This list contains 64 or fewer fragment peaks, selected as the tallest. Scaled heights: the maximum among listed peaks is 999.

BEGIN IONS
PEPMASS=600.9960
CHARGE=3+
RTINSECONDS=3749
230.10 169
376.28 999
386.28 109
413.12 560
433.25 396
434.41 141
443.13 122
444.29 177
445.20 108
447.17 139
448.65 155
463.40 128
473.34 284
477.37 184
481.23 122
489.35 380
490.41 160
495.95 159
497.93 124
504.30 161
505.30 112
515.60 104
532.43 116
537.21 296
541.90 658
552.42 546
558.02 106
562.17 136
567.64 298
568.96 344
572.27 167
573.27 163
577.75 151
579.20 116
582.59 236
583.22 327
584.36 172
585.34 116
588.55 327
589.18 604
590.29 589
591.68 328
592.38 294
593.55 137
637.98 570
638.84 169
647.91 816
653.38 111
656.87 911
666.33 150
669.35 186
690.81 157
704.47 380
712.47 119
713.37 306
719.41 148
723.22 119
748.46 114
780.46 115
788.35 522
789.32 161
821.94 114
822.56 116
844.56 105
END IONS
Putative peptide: [+229.1629]-EHGLTEGEETIK[+229.1629] (prob. 99%)
Modifications: a TMT 6/10/11-plex tag on the N-terminus and a TMT 6/10/11-plex tag on K12
Chemical formula: C72[13C]8H131N17[15N]2O27
Precursor error: -0.5 ppm
Bonds covered: 7 of 11
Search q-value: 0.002
Species: Mus musculus
Order not fixed by the main ion series: E1-H2, G3-L4, T5-E6, E9-T10
Interpreted peaks:
ion	m/z
y1	376.28
b6^2+	448.65
b7^2+	477.37
y2	489.35
y2 M+1	490.41
b8^2+	541.90
y10^2+	653.38
b10^2+	656.87
b4	666.33
b11^2+	713.37
y4	719.41

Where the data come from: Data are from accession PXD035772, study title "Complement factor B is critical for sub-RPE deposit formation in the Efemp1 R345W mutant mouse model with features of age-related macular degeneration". Sample: Mus musculus. Proteolysis: trypsin. Setup: Orbitrap Fusion Lumos, CID. MS2 resolution: low (0.5 m/z tolerance).